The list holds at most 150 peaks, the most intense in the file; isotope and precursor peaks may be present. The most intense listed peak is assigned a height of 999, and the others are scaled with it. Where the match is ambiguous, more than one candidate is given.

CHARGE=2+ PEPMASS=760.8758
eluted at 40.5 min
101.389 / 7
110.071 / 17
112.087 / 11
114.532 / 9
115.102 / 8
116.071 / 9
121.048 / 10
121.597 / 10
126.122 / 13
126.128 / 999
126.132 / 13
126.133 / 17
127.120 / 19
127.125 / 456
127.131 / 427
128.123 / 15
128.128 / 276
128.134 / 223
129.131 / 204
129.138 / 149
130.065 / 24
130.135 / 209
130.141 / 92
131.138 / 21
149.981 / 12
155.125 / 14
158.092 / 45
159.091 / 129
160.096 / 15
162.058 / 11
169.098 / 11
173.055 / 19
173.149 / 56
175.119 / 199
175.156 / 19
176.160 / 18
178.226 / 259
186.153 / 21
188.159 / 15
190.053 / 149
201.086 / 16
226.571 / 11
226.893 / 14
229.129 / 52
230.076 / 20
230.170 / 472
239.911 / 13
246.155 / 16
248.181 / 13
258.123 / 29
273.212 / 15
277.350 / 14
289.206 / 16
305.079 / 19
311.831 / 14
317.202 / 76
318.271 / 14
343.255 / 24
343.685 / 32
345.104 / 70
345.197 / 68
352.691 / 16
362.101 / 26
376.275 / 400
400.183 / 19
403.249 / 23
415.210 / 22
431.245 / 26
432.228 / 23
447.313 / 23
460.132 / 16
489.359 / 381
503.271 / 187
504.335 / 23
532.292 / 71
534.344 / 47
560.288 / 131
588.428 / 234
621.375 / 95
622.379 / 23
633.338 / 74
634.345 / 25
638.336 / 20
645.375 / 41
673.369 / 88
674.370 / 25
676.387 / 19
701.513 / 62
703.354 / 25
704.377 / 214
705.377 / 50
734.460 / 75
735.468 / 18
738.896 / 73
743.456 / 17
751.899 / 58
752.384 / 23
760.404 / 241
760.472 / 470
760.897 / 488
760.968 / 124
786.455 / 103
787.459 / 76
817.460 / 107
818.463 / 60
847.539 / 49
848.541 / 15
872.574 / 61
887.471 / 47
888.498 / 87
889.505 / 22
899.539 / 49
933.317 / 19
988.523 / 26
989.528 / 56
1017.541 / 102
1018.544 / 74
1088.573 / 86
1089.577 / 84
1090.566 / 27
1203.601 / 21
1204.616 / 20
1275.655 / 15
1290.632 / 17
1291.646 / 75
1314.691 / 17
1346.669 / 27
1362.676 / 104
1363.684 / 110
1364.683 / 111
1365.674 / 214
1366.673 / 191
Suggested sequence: [Acetyl]-M[Oxidation]DGGDDGNLVIK[TMT6plex]
Match confidence: 99%
Molecular formula: C60[13C]4H106N15[15N]O24S
Monoisotopic mass: 1519.7391 Da
Mass error: -1.4 ppm
Explained intensity: 45%
Backbone bonds with an ion: 8 of 11
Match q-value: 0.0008
Measured neutral mass: 1519.737 Da
Peak labels: reporter ion 126.122, reporter ion 126.128, reporter ion 126.132, reporter ion 126.133, reporter ion 127.120, reporter ion 127.125, reporter ion 127.131, reporter ion 128.123, reporter ion 128.128, reporter ion 128.134, reporter ion 129.131, reporter ion 129.138, reporter ion 130.135, reporter ion 130.141, reporter ion 131.138, a1 162.058, b1 190.053, int. DGG 230.076, intact tag 230.170, b2 305.079, int. DGGD 345.104, b3 362.101, y1 376.275, int. DGNL 400.183, y2 489.359, y3 588.428, y4 701.513, y6 872.574, b9 933.317

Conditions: Species sampled: Rattus norvegicus. The peptides come from proteins digested with trypsin. Mass spectrometer: Q Exactive. Fragmentation method: HCD.